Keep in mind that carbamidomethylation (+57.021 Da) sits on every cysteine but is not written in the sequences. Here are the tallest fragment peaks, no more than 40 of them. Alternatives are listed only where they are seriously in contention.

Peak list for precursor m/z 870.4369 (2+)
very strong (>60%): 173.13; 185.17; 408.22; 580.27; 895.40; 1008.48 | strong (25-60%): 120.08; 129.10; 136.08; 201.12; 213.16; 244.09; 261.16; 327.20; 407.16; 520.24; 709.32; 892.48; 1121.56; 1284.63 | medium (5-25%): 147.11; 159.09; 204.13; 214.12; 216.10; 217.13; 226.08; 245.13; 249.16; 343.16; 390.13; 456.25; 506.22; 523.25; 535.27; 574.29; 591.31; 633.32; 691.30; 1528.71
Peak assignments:
147.11	y1 +K
204.13	y2 +G
261.16	y3 +G
408.22	y4 +F
523.25	y5 +D
580.27	y6 +G
709.32	y7 +E
895.40	y8 +W
1008.48	y9 +L
1121.56	y10 +L
1284.63	y11 +Y
213.16	b2 +IV
327.20	b3 +N
456.25	b4 +E
129.10	y1-H2O
506.22	y5-NH3
691.30	y7-H2O
185.17	a2
214.12	int VN
216.10	int NE-CO
226.08	int NE-H2O
244.09	int NE
343.16	int VNE
407.16	int NEY
520.24	int NEYL
120.08	F immonium
136.08	Y immonium
159.09	W immonium
Interpretation: IVNEYLLWEGDFGGK
Conf.: 99%
PTMs: none; Formula: C82H118N18O24; Error: +1.5 ppm; Intensity explained: 81%; Backbone bonds with an ion: 13 of 14; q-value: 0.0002; Observed mass: 1738.859 Da

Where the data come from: Protease used: trypsin. Instrument of acquisition: Q Exactive.